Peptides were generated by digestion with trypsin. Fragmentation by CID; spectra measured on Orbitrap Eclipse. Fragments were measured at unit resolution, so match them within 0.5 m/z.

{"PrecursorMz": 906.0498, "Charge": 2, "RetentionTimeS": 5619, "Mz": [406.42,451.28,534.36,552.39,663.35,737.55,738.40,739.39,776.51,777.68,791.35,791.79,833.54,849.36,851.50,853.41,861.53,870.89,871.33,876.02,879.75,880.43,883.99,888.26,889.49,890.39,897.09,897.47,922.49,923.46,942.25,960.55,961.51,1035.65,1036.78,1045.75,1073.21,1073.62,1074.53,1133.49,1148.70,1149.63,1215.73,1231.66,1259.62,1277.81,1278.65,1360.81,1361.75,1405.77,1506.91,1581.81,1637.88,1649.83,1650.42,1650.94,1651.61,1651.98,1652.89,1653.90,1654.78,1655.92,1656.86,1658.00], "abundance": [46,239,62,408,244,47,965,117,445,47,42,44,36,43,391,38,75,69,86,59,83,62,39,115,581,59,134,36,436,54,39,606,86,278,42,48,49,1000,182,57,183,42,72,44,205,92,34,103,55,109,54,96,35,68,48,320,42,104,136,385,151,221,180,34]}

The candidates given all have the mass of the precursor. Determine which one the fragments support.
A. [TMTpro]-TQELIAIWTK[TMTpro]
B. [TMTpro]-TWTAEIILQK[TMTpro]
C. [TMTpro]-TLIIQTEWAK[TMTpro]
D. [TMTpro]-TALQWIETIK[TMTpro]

Which one? A, [TMTpro]-TQELIAIWTK[TMTpro]. Ion matches (b and y): 18 for A, 4 for B, 4 for C and 4 for D.

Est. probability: 99%
Assignments: {"b1": 406.42, "y1": 451.28, "y2": 552.39, "b3": 663.35, "y3": 738.40, "y3 13C": 739.39, "b4": 776.51, "b4 13C": 777.68, "y4-H2O": 833.54, "y4": 851.50, "a5": 861.53, "b5": 889.49, "b5 13C": 890.39, "precursor-H2O²⁺": 897.09, "y5": 922.49, "y5 13C": 923.46, "b6": 960.55, "b6 13C": 961.51, "y6": 1035.65, "y6 13C": 1036.78, "b7": 1073.62, "b7 13C": 1074.53, "y7": 1148.70, "y7 13C": 1149.63, "a8": 1231.66, "b8": 1259.62, "y8": 1277.81, "y8 13C": 1278.65, "b9": 1360.81, "b9 13C": 1361.75, "y9": 1405.77}